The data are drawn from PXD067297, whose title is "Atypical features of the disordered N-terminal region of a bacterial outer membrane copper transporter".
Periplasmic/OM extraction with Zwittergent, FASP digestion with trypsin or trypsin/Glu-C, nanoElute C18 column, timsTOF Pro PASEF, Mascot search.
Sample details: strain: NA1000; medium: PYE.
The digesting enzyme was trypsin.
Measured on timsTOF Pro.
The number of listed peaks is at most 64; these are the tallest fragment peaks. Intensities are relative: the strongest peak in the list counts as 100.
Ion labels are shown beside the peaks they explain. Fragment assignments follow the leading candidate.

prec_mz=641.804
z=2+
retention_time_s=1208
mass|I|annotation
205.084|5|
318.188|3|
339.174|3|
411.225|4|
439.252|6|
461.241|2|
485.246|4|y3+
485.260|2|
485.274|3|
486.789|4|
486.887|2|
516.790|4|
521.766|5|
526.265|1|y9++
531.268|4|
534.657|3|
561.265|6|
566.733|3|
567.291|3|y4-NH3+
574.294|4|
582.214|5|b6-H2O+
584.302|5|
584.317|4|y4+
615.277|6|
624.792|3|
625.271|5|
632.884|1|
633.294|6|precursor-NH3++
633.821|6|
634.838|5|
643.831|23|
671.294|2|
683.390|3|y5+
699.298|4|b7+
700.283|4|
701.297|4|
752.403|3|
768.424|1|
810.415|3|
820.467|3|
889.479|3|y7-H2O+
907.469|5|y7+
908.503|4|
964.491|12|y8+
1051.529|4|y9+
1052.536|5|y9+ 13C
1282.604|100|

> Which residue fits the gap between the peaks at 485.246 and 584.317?
A gap of 99.071 fits valine (V), residue mass 99.068.

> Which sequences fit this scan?
C(cam)ASGSHVVFYR (firm)